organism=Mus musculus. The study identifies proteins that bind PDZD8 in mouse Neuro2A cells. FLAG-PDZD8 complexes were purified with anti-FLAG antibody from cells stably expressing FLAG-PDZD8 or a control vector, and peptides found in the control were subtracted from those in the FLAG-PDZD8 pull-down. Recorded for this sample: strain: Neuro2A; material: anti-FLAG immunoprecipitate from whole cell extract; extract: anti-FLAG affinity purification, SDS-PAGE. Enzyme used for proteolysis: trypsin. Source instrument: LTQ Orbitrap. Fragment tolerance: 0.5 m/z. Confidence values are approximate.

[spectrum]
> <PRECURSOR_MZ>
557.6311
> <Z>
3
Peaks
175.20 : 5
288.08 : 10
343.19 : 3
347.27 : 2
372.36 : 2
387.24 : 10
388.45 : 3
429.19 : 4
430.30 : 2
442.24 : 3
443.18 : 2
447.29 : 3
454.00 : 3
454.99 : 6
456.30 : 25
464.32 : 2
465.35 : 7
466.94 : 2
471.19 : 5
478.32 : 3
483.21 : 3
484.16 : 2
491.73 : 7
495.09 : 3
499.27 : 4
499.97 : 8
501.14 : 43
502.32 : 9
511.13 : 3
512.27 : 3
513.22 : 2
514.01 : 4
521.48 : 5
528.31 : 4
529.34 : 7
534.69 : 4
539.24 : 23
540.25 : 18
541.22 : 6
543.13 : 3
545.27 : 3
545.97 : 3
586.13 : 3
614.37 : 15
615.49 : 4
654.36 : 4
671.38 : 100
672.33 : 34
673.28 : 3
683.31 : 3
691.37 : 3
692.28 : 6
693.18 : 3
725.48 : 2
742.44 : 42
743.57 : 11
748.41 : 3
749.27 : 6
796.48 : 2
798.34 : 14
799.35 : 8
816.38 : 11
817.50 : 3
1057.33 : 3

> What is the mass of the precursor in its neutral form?
Take the m/z, subtract 1.00728, multiply what remains by 3, and you get 1669.871 Da.

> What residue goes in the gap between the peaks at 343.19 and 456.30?
The difference is 113.11, which corresponds to leucine or isoleucine (L/I), residue mass 113.08.

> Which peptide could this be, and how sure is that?
IDGGITGGLRQEAIDR
Probability: 90%

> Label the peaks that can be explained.
175.20 [y1] | 343.19 [b4] | 456.30 [b5] | 501.14 [y8++] | 539.24 [b6-H2O] | 614.37 [b7] | 615.49 [b7 M+1] | 671.38 [b8] | 672.33 [b8 M+1] | 691.37 [b14++]

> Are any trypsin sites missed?
1, on the C-terminal side of R10.

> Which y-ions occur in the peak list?
y1 and y8.